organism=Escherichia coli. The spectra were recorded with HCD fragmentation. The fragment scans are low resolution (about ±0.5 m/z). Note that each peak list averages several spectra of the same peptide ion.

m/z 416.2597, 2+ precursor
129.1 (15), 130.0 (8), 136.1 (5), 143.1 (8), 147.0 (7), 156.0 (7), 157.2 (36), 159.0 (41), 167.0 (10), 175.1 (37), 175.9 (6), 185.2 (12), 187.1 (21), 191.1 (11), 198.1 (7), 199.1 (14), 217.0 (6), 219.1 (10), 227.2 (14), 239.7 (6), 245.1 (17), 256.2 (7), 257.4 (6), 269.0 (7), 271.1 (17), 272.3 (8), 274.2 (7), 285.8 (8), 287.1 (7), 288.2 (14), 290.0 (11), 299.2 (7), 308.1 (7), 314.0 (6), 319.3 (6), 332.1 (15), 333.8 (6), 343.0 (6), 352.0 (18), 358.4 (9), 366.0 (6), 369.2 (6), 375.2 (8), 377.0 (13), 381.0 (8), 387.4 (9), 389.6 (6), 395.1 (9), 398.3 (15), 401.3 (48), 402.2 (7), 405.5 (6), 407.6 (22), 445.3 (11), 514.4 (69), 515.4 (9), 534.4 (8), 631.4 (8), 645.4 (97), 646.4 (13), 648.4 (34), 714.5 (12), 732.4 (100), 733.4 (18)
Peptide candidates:
1) VSMLLIR (prob. 99%)
Chemical formula: C37H70N10O9S; Monoisotopic mass: 830.5048 Da; Protein match: Magnesium-transporting ATPase, P-type 1 (mgtA, P0ABB8); Protein positions: 288-294; Protein's organism: Escherichia coli
Fragment matches: y6 732.4 | y5 645.4 | y4 514.4 | y3 401.3 | a2 159.0 | y1 175.1 | y1-H2O 157.2 | b2 187.1 | y6 isotope 733.4 | y2 288.2 | y5 isotope 646.4 | y6-H2O 714.5 | y4 isotope 515.4 | y3 isotope 402.2